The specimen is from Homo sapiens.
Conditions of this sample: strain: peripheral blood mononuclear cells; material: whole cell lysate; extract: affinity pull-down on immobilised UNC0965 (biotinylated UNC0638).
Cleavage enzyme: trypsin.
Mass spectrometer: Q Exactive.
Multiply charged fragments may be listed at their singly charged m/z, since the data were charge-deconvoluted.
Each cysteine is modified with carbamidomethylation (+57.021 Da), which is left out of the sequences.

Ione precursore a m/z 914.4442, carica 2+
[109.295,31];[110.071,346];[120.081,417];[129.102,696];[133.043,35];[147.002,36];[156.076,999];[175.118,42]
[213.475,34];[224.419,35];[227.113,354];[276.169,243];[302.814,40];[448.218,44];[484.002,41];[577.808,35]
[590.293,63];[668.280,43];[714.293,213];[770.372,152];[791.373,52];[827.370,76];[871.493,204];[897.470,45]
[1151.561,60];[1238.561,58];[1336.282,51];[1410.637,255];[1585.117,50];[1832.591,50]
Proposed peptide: AAFKGDSGGPLLCNNVAH 0.90
Mods: only the fixed ones
Monoisotopic mass: 1826.8734 Da
Share of listed intensity explained: 66%
Cleavages seen: 8 of 17
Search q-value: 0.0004
Source protein: Cathepsin G (CTSG, P08311)
Location: 195-212
Organism: Homo sapiens
Neutral mass: 1826.874 Da
Cleavage: one end was not made by the enzyme
Order not shown by the fragments: A1-K4, G5-D6, P10-L11, C13-V16
Fragment ions: 110.071 (immonium H) | 120.081 (immonium F) | 133.043 (immonium C(cam)) | 156.076 (y1) | 227.113 (y2) | 276.169 (internal FK) | 448.218 (internal FKGD) | 590.293 (b6) | 714.293 (y6) | 791.373 (b9) | 827.370 (y7) | 1151.561 (y11) | 1410.637 (y14)